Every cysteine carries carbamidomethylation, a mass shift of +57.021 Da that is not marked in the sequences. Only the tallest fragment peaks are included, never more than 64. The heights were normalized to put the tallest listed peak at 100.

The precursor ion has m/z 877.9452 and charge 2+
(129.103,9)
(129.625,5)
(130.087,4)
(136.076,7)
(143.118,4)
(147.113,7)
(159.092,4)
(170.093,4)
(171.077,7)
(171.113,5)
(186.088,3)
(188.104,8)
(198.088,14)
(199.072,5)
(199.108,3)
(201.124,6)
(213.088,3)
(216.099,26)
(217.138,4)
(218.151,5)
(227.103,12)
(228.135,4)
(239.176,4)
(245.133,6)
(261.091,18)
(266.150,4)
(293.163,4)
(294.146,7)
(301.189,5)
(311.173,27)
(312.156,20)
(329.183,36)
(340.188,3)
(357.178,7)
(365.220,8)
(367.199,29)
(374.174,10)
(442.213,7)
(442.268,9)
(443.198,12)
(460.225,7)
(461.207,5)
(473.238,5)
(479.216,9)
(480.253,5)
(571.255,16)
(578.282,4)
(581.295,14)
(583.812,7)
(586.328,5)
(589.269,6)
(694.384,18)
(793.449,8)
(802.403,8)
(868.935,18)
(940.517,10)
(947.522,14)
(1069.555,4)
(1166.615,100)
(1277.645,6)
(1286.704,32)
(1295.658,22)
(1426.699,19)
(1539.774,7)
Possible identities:
  QSLMEPEFVLTDFAK, probability 0.99
Calculated monoisotopic mass: 1753.8597 Da | Intensity explained: 75% | Cleavages seen: 13 of 14 | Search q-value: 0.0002 | From protein: E1 ubiquitin-activating enzyme (NEMVEDRAFT_v1g129964, A7SSG6) | Precursor neutral mass: 1753.876 Da
Fragment annotation: 129.103 y1-H2O+, 130.087 y1-NH3+, 147.113 y1+, 188.104 a2+, 198.088 b2-H2O+, 199.072 b2-NH3+, 199.108 internal-EP-CO, 201.124 y2-NH3+, 216.099 b2+, 217.138 internal-LM-CO, 218.151 y2+, 227.103 internal-EP, 245.133 internal-LM, 261.091 internal-ME, 301.189 a3+, 311.173 b3-H2O+, 312.156 b3-NH3+, 329.183 b3+, 365.220 y3+, 374.174 internal-LME, 442.213 b4-H2O+, 443.198 b4-NH3+, 460.225 b4+, 461.207 internal-SLME, 473.238 internal-PEFV, 480.253 y4+, 571.255 b5-H2O+, 581.295 y5+, 583.812 y10++, 586.328 internal-PEFVL, 589.269 b5+, 694.384 y6+, 793.449 y7+, 868.935 prec-H2O++, 940.517 y8+, 1069.555 y9+, 1166.615 y10+, 1277.645 y11-H2O+, 1295.658 y11+, 1426.699 y12+, 1539.774 y13+

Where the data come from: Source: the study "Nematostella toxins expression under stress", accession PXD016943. The analysed material came from Nematostella vectensis. Conditions of this sample: material: whole polyps (3 females pooled); strain: North Carolina population; treatment: control (20 °C, normal conditions). Digest: trypsin. The peptide ions were fragmented by HCD; the mass spectrometer was Q Exactive.